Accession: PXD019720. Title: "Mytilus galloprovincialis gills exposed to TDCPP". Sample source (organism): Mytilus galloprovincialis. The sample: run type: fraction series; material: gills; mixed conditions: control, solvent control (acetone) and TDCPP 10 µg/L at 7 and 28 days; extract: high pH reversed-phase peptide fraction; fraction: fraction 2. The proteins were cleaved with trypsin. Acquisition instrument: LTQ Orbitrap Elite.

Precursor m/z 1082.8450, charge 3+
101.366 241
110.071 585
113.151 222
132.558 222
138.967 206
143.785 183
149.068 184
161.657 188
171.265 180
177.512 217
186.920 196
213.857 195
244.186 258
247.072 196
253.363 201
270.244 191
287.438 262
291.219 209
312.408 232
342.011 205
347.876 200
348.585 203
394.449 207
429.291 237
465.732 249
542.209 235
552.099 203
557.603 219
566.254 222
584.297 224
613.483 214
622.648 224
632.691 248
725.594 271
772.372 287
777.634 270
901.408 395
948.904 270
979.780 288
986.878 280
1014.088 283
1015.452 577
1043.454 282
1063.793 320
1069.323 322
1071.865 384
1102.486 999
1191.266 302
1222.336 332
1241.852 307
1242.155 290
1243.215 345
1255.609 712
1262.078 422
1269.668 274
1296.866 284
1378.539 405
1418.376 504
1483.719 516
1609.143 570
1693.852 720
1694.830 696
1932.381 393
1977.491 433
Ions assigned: 1255.609 = y10 | 1483.719 = y12 | 1693.852 = y14 | 772.372 = b4 | 901.408 = b5 | 1015.452 = b6 | 1102.486 = b7 | 110.071 = immonium H
Possible identities: {"(+229.16)-YYTDENSHNEAPLEVFTVEQGQQYR": "90%"}
Modified residues: a TMT 6/10/11-plex tag on the N-terminus; Chemical formula: C140[13C]4H209N36[15N]O49; Precursor error: +0.8 ppm; From protein: Uncharacterized protein (MGAL_10B039392, A0A8B6ENM9); Protein positions: 251-275; Precursor neutral mass: 3245.513 Da; Stretches of unproven order: Y1-D4, H8-A11, P12-L13, E14-V15, F16-R25